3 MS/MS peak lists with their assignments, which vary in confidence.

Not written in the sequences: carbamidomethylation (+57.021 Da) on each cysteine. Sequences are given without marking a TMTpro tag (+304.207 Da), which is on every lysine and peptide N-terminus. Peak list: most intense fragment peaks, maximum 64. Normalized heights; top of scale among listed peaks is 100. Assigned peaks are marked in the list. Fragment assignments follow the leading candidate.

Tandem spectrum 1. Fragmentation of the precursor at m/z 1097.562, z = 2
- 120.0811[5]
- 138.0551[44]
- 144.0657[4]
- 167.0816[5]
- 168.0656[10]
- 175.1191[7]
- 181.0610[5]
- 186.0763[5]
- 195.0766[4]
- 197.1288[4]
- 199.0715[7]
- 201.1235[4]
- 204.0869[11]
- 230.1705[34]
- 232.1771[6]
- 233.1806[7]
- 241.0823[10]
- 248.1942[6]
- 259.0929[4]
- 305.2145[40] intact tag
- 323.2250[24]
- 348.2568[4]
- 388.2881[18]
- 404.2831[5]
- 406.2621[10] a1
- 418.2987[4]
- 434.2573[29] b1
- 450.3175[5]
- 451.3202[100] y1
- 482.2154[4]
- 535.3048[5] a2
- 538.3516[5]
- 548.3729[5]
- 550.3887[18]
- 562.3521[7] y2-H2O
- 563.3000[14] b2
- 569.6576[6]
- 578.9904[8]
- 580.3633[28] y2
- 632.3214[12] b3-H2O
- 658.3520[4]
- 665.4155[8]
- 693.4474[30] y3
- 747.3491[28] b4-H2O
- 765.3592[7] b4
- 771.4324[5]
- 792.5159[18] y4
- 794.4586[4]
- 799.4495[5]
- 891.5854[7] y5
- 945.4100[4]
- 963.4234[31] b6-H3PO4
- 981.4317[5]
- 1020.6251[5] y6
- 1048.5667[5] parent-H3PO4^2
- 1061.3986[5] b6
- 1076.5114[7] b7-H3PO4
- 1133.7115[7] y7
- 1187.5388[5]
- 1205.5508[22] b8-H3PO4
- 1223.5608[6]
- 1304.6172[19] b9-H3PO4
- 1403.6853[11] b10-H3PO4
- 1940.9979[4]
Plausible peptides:
1. EESDT(ph)DLEVVLEK - strong
2. EES(ph)DTDLEVVLEK - very weak
Too few site-determining ions to place the modification firmly.
Elemental formula: C79[13C]14H155N16[15N]4O37P; Order not shown by the fragments: S3-D4, T5-D6

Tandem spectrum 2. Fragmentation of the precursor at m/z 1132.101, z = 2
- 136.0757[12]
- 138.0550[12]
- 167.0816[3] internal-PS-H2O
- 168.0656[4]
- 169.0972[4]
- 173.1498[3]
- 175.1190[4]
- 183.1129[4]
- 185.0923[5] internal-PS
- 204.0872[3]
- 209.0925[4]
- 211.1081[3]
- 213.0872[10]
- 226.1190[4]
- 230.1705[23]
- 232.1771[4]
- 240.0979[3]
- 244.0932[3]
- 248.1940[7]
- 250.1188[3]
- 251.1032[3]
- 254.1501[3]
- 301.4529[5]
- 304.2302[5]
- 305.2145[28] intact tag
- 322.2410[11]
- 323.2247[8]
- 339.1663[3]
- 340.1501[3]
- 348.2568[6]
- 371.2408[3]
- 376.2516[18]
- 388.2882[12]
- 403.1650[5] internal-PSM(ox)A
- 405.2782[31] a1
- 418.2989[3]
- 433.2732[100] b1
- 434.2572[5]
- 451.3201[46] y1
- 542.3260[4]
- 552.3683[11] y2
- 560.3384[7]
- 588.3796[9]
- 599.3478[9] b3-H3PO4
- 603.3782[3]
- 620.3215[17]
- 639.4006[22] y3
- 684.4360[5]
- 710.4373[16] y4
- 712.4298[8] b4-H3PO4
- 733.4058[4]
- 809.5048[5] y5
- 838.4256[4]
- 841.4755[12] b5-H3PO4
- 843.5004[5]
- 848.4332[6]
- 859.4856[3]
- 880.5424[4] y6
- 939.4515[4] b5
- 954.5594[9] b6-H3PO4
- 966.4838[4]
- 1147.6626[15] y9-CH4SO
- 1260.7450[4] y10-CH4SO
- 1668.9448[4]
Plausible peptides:
1. QPS(ph)IELPSM(ox)AVASTK - very strong
Elemental formula: C83[13C]14H166N19[15N]4O33PS; Order not shown by the fragments: P2-E5, L6-M9

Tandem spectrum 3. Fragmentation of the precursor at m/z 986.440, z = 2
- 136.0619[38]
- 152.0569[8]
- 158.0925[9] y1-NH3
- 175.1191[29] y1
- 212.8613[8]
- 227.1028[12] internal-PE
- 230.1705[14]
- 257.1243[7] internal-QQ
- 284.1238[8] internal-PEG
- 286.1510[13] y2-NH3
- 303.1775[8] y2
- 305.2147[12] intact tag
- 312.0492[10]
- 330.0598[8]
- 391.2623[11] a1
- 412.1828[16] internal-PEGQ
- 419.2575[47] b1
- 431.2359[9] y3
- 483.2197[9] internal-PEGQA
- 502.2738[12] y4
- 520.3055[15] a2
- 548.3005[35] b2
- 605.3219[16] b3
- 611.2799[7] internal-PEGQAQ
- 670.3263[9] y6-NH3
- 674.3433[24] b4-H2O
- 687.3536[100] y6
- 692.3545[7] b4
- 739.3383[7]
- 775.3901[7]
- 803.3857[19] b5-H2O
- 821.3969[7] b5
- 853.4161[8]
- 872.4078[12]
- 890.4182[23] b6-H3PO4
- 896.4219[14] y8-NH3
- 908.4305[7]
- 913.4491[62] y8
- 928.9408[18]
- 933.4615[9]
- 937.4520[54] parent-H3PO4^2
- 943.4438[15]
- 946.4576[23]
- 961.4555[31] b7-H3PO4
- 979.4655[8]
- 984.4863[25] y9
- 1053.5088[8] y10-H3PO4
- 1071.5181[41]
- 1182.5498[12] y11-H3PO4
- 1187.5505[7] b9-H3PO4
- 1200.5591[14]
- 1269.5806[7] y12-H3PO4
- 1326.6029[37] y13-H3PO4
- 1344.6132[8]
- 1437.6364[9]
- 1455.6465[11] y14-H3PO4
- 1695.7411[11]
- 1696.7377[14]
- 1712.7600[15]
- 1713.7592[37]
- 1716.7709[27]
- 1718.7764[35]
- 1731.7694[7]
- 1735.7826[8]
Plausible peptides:
1. NEGSES(ph)APEGQAQQR - weak
2. NEGS(ph)ESAPEGQAQQR - weak
Too few site-determining ions to place the modification firmly.

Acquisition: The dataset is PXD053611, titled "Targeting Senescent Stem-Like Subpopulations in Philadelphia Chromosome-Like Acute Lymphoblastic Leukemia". The biological material was derived from Mus musculus. Conditions of this sample: run type: fraction series; material: leukemia cells from xenograft; health: CRLF2-rearranged Ph-like B-cell acute lymphoblastic leukemia; treatment: ruxolitinib in vivo; extract: TiO2 phosphopeptide enrichment; mixed channels: ruxolitinib 0, 3, 7, 28, 56 days in two xenograft models; fraction: 13. Protease used: trypsin. MS instrument: Q Exactive HF | fragmentation: HCD.